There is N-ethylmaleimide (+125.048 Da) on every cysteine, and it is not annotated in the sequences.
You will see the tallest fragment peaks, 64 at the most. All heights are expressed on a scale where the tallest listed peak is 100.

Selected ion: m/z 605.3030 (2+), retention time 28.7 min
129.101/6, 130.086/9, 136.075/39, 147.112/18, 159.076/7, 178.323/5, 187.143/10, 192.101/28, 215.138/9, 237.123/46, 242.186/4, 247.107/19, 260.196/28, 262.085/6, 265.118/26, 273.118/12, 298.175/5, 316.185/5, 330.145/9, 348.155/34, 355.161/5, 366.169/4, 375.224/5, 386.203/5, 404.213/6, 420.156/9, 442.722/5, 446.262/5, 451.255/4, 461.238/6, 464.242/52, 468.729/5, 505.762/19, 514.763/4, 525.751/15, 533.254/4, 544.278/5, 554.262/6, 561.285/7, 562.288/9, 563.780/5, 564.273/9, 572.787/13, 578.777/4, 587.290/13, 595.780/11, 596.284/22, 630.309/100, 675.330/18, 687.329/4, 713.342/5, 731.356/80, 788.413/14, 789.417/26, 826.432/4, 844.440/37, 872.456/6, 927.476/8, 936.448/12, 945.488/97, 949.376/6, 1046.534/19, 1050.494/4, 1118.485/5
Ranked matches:
1. YTTLTPEQEK | 99%
Mass error: -0.9 ppm
Explained intensity: 65%
Bond coverage: 8 of 9
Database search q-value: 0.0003
Protein: Eukaryotic translation initiation factor 3 subunit C (NIP1, A0A511KBN6)
Position in protein: 640-649
Residues the ladder does not order: Q8-E9
What each peak is: 129.101 y1-H2O, 130.086 y1-NH3, 136.075 imm(Y), 147.112 y1, 187.143 int. TL-CO, 215.138 int. TL, 237.123 a2, 247.107 b2-H2O, 265.118 b2, 298.175 int. TTL-H2O, 316.185 int. TTL, 348.155 b3-H2O, 355.161 int. PEQ, 366.169 b3, 386.203 y3-H2O, 404.213 y3, 461.238 b4-H2O, 464.242 y8-H2O++, 514.763 y9-H2O++, 533.254 y4, 562.288 b5-H2O, 630.309 y5, 713.342 y6-H2O, 731.356 y6, 826.432 y7-H2O, 844.440 y7, 927.476 y8-H2O, 945.488 y8, 1046.534 y9
Probably mixed in: TGNM[+15.9949]LNDADIK (2+, m/z 604.28): 159.076 b2, 260.196 y2, 273.118 b3, 375.224 y3, 420.156 b4, 446.262 y4, 561.285 y5, 675.330 y6, 788.413 y7

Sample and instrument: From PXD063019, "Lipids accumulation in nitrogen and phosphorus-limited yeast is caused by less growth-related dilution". Organisms in this study: Yarrowia lipolytica and Rhodotorula toruloides. Experimental condition: strain: IFO0880; material: cells; method: label-free data-dependent acquisition, Orbitrap Fusion Lumos. Cleavage enzyme: trypsin. The spectra were recorded with HCD fragmentation.